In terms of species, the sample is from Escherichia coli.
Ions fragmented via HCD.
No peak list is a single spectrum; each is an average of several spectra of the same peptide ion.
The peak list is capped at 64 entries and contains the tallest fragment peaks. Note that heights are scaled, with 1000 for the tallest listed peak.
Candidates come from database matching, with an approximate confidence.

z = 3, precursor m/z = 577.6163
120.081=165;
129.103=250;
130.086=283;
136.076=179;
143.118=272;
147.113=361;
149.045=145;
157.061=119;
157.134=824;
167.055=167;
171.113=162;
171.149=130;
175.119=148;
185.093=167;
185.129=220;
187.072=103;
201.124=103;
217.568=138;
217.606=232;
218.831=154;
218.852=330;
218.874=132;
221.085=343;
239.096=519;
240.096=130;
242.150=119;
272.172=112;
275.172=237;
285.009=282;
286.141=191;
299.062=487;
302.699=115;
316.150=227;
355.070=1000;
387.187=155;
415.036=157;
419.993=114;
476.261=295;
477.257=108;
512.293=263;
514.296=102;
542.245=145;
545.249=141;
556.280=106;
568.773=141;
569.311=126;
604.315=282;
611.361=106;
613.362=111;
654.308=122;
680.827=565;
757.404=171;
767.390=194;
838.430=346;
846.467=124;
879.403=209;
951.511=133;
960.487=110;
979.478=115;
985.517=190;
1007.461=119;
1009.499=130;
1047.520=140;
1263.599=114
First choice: AIGEPSESDSFVSHLR (0.99)
Modifications: none
Formula: C74H115N21O27
Calculated monoisotopic mass: 1729.8271 Da
Intensity explained: 20%
Cleavages seen: 9 of 15
Order not fixed by the main ion series: A1-I2, S6-E7, D9-F11, S13-L15
Fragment annotation:
120.081=165 "imm. F";
129.103=250 "unknown";
130.086=283 "unknown";
136.076=179 "unknown";
143.118=272 "unknown";
147.113=361 "unknown";
149.045=145 "unknown";
157.061=119 "unknown";
157.134=824 "a2";
167.055=167 "unknown";
171.113=162 "unknown";
171.149=130 "unknown";
175.119=148 "y1";
185.093=167 "unknown";
185.129=220 "b2";
187.072=103 "unknown";
201.124=103 "unknown";
217.568=138 "unknown";
217.606=232 "unknown";
218.831=154 "unknown";
218.852=330 "unknown";
218.874=132 "unknown";
221.085=343 "unknown";
239.096=519 "unknown";
240.096=130 "unknown";
242.150=119 "b3";
272.172=112 "unknown";
275.172=237 "unknown";
285.009=282 "unknown";
286.141=191 "unknown";
299.062=487 "unknown";
302.699=115 "unknown";
316.150=227 "unknown";
355.070=1000 "unknown";
387.187=155 "unknown";
415.036=157 "unknown";
419.993=114 "unknown";
476.261=295 "unknown";
477.257=108 "unknown";
512.293=263 "y4";
514.296=102 "unknown";
542.245=145 "unknown";
545.249=141 "unknown";
556.280=106 "unknown";
568.773=141 "unknown";
569.311=126 "unknown";
604.315=282 "unknown";
611.361=106 "y5";
613.362=111 "unknown";
654.308=122 "unknown";
680.827=565 "y12 2+";
757.404=171 "unknown";
767.390=194 "unknown";
838.430=346 "unknown";
846.467=124 "unknown";
879.403=209 "unknown";
951.511=133 "unknown";
960.487=110 "y8";
979.478=115 "unknown";
985.517=190 "unknown";
1007.461=119 "unknown";
1009.499=130 "unknown";
1047.520=140 "y9";
1263.599=114 "y11"